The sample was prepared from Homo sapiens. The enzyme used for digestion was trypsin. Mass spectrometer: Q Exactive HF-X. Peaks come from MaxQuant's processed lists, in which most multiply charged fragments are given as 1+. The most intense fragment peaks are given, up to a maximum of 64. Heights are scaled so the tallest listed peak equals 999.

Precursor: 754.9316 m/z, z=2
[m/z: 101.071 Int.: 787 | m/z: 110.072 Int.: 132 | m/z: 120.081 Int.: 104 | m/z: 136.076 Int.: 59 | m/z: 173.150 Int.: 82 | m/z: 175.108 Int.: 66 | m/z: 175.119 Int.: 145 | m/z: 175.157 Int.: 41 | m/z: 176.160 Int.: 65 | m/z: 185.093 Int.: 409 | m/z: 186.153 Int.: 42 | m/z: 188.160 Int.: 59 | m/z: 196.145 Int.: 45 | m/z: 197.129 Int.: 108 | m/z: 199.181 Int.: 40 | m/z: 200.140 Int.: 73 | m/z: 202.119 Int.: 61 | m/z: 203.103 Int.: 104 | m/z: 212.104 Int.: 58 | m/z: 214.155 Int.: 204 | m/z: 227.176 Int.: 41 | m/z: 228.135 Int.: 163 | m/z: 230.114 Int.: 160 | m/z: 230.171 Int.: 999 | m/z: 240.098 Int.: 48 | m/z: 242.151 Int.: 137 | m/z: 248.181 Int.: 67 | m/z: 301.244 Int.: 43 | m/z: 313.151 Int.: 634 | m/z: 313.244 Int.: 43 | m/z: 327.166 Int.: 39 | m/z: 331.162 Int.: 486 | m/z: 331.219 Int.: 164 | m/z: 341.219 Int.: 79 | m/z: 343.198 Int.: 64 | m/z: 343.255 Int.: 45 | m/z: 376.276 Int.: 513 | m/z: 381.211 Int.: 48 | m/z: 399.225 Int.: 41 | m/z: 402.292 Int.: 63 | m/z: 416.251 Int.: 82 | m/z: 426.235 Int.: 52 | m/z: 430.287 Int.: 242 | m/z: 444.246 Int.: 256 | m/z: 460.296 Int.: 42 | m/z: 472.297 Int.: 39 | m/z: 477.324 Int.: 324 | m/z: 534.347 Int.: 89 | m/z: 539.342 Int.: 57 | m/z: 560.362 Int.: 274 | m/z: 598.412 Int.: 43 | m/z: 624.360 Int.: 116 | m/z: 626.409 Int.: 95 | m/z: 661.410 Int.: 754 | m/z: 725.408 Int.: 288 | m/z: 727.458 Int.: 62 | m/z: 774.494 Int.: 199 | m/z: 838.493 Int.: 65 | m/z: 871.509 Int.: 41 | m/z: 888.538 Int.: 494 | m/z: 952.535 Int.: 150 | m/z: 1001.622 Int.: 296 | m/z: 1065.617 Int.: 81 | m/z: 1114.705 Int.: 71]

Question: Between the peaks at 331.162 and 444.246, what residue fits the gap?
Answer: For a gap of 113.084, the match is leucine or isoleucine (L/I), with residue mass 113.084.

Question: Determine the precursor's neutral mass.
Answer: Neutral mass = 2 × (m/z − 1.00728) = 1507.849 Da.

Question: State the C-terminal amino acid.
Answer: Lysine, i.e. K.

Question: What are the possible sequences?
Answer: TTQIINITM(ox)TK(tmt)
Chance of being right: 99%
Other contenders: none found

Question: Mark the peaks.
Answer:
- 376.276: y1 +K(tmt)
- 477.324: y2 +T
- 624.360: y3 +M(ox)
- 725.408: y4 +T
- 838.493: y5 +I
- 952.535: y6 +N
- 1065.617: y7 +I
- 203.103: b2 +TT
- 331.162: b3 +Q
- 444.246: b4 +I
- 460.296: y2-NH3
- 560.362: y3-CH4SO
- 661.410: y4-CH4SO
- 774.494: y5-CH4SO
- 888.538: y6-CH4SO
- 1001.622: y7-CH4SO
- 1114.705: y8-CH4SO
- 185.093: b2-H2O
- 313.151: b3-H2O
- 426.235: b4-H2O
- 175.108: a2
- 416.251: a4
- 341.219: int(IIN)
- 343.198: int(TQI)
- 101.071: imm(Q)
- 230.171: tag ion